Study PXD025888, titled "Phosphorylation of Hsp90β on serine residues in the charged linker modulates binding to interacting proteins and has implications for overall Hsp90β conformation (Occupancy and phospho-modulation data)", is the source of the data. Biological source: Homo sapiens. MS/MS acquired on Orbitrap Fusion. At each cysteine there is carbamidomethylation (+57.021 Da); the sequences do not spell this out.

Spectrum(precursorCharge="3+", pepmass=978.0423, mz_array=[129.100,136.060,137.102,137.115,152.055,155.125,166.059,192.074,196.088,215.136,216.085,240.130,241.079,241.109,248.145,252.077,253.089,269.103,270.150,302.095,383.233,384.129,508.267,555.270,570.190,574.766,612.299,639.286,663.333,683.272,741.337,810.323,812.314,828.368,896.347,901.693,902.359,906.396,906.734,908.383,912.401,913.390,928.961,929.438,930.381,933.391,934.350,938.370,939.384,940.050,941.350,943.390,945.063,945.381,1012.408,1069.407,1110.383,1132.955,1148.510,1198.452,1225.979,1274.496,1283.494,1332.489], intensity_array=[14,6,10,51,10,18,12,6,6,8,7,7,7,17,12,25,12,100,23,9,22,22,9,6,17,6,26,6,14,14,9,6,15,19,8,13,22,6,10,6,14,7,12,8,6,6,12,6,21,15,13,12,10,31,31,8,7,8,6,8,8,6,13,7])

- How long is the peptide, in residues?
  A total of 25 residues.

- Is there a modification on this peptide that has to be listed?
  Yes, it carries a heavy SILAC label on K15, phosphorylation on S16 and a heavy SILAC label on K25.

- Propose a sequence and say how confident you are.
  1) MHDGELEEQEEDDEK(+8)S(ph)DSEGGDLDK(+8) - 98%

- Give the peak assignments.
  y1-18: 137.115
y1: 155.125
a2: 241.109
internal-HD: 253.089
b2: 269.103
y2: 270.150
internal-DGE: 302.095
y3: 383.233
b3: 384.129
y5: 555.270
b5: 570.190
y11-98^2: 574.766
y6: 612.299
y12-98^2: 639.286
b6: 683.272
y7: 741.337
b7: 812.314
y8: 828.368
y24^3: 934.350
b8: 941.350
y9: 943.390
precursor-98^3: 945.381
y10-98: 1012.408
b9: 1069.407
y10: 1110.383
y20-98^2: 1132.955
y11-98: 1148.510
b10: 1198.452
y22-98^2: 1225.979
y23-98^2: 1283.494
y23^2: 1332.489